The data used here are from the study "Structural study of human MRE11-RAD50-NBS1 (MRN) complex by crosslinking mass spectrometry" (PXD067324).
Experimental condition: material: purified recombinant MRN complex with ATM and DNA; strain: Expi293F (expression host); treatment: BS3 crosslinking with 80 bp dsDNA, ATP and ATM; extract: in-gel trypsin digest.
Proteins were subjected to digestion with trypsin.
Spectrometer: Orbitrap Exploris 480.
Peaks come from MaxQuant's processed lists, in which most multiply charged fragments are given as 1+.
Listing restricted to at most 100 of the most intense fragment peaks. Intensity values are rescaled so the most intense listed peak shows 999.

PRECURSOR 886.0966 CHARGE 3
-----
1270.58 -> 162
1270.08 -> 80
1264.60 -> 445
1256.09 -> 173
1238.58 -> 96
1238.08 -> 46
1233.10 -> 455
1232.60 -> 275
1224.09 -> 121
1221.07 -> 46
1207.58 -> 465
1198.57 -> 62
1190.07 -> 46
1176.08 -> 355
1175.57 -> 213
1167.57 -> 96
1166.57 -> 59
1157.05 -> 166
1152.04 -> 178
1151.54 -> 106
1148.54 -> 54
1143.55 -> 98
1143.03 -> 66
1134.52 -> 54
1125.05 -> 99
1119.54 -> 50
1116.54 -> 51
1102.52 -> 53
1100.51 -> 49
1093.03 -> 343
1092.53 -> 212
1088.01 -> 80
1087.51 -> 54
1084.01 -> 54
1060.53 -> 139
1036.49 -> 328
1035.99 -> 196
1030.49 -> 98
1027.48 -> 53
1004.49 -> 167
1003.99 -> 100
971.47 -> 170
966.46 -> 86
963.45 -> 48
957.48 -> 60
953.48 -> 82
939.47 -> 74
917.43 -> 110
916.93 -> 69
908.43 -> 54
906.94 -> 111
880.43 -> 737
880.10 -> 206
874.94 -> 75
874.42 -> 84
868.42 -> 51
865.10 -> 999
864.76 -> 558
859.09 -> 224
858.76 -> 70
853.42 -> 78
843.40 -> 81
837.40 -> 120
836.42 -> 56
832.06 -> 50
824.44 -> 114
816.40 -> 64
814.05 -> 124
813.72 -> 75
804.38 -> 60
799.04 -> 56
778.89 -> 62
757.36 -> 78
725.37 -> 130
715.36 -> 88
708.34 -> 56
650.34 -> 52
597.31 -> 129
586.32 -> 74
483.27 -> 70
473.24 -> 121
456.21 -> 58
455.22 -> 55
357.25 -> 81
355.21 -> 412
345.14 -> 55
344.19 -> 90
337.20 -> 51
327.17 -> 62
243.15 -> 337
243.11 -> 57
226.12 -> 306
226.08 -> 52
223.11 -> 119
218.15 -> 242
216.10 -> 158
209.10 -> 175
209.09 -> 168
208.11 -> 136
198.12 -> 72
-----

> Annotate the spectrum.
* 209.10 = int HA
* 216.10 = int NT
* 218.15 = y2
* 226.12 = b2-NH3
* 243.11 = int QN
* 243.15 = b2
* 327.17 = b3-NH3
* 337.20 = y3-H2O
* 344.19 = b3
* 345.14 = int NTE
* 355.21 = y3
* 455.22 = b4-H2O
* 456.21 = b4-NH3
* 473.24 = b4
* 483.27 = y4
* 586.32 = b5
* 597.31 = y5
* 650.34 = b10++
* 708.34 = y6-NH3
* 715.36 = b6
* 725.37 = y6
* 757.36 = y12++
* 778.89 = b12++
* 824.44 = y7
* 843.40 = b13-H2O++
* 864.76 = precursor-CH4SO+++
* 865.10 = precursor-CH4SO+++ isotope
* 874.94 = y14-CH4SO++
* 880.10 = precursor-H2O+++
* 880.43 = precursor-NH3+++
* 906.94 = y14++
* 916.93 = b14++
* 917.43 = b14++ isotope
* 939.47 = y15-CH4SO++
* 953.48 = y8
* 966.46 = b15++
* 971.47 = y15++
* 1003.99 = y16-CH4SO++
* 1004.49 = y16-CH4SO++ isotope
* 1027.48 = y16-NH3++
* 1030.49 = b8
* 1035.99 = y16++
* 1036.49 = y16++ isotope
* 1060.53 = y17-CH4SO++
* 1084.01 = y17-NH3++
* 1087.51 = b17++
* 1088.01 = b17++ isotope
* 1092.53 = y17++
* 1093.03 = y17++ isotope
* 1100.51 = y9
* 1125.05 = y18-CH4SO++
* 1143.03 = b18-NH3++
* 1148.54 = y18-NH3++
* 1151.54 = b18++
* 1152.04 = b18++ isotope
* 1157.05 = y18++
* 1175.57 = y19-CH4SO++
* 1176.08 = y19-CH4SO++ isotope
* 1198.57 = y19-H2O++
* 1207.58 = y19++
* 1232.60 = y20-CH4SO++
* 1233.10 = y20-CH4SO++ isotope
* 1256.09 = y20-NH3++
* 1264.60 = y20++

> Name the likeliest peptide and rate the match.
KNTELEEWLRQEM[+15.9949]EVQNQHAK
Chance of being right: 99%
Competing matches: nothing close